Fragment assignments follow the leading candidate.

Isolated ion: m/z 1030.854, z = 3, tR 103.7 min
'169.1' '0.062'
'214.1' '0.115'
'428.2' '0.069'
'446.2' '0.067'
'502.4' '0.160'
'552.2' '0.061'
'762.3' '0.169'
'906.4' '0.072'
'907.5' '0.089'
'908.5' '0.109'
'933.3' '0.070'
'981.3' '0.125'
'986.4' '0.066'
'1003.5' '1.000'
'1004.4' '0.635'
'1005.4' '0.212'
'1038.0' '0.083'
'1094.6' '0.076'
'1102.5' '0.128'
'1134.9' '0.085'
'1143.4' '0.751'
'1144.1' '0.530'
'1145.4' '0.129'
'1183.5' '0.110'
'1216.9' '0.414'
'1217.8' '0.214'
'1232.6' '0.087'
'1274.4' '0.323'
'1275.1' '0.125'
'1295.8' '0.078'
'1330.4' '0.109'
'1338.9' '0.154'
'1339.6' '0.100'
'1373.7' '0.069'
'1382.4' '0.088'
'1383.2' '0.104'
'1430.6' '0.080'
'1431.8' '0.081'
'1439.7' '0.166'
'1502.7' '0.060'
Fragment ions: 552.2 y4; 762.3 y6; 906.4 y8; 1003.5 y9; 502.4 y9²⁺; 1102.5 y10; 1430.6 y13; 907.5 y16²⁺; 981.3 y17²⁺; 1038.0 y18²⁺; 1094.6 y19²⁺; 1143.4 y20²⁺; 1216.9 y21²⁺; 1274.4 y22²⁺; 1338.9 y23²⁺; 1382.4 y24²⁺; 1439.7 y25²⁺; 214.1 b2; 1004.4 y9 M+1; 1431.8 y13 M+1
First choice: VNNSEDFPNLFRQVQAEVPGSPIFVMR, very strong, 99%
PTMs: none; Chemical formula: C138H212N38O41S; Calculated mass: 3089.5393 Da; Bonds covered: 16 of 26; Neutral mass: 3089.540 Da; Order not shown by the fragments: V1-N2, R12-V14, Q15-E17, G20-S21, P22-I23, F24-R27

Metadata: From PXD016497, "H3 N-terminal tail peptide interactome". Species: Xenopus laevis. The sample: material: egg extract; extract: biotinylated H3.3 N-terminal tail peptide pull-down, streptavidin beads. Peptides were generated by digestion with trypsin. Run on Orbitrap Fusion, fragmented with HCD. Low-resolution MS/MS; allow 0.5 m/z on fragment masses.